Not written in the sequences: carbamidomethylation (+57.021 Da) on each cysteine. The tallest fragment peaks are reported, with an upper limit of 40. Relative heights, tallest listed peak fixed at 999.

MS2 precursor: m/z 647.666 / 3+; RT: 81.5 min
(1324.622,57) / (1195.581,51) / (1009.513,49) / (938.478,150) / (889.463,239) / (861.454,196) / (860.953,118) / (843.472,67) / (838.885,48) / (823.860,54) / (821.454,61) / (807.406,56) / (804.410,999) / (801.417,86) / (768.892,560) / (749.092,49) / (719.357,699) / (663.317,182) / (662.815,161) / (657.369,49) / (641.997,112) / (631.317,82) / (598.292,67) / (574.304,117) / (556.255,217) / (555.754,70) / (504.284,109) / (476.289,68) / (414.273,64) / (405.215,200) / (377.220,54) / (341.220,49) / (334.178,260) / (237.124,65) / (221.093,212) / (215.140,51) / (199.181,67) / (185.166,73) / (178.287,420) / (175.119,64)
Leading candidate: YGIAVIEDAAHAVGTYYK
ID confidence: confident, 99%
Lower-ranked matches: none found
Share of listed intensity explained: 79%
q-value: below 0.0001
From protein: UDP-4-amino-4-deoxy-L-arabinose--oxoglutarate aminotransferase (arnB, Q7AC24)
Organism: Escherichia coli
Observed mass: 1939.976 Da
Peak assignments:
- 221.093: b2+
- 237.124: y3++
- 334.178: b3+
- 341.220: internal GIAV
- 377.220: a4+
- 405.215: b4+
- 476.289: a5+
- 504.284: b5+
- 574.304: y16+++
- 598.292: y11++
- 631.317: y5+
- 641.997: parent-NH3+++
- 662.815: y12++
- 663.317: y12++ M+1
- 719.357: y13++
- 768.892: y14++
- 801.417: y7+
- 804.410: y15++
- 807.406: b16-H2O++
- 860.953: y16++
- 861.454: y16++ M+1
- 889.463: y17++
- 938.478: y8+
- 1009.513: y9+
- 1195.581: y11+
- 1324.622: y12+

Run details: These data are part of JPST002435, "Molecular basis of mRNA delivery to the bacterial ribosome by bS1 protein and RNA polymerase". Sampled organism(s): Escherichia coli. Whole-cell cross-linking of E. coli, RpoB pull-down, digestion, peptide size-exclusion chromatography fractionation; LC-MS/MS on Orbitrap Fusion Lumos. Recorded for this sample: fraction: peptide SEC fraction 10. Digested with trypsin. Precursors were fragmented using HCD; instrument: Orbitrap Fusion Lumos.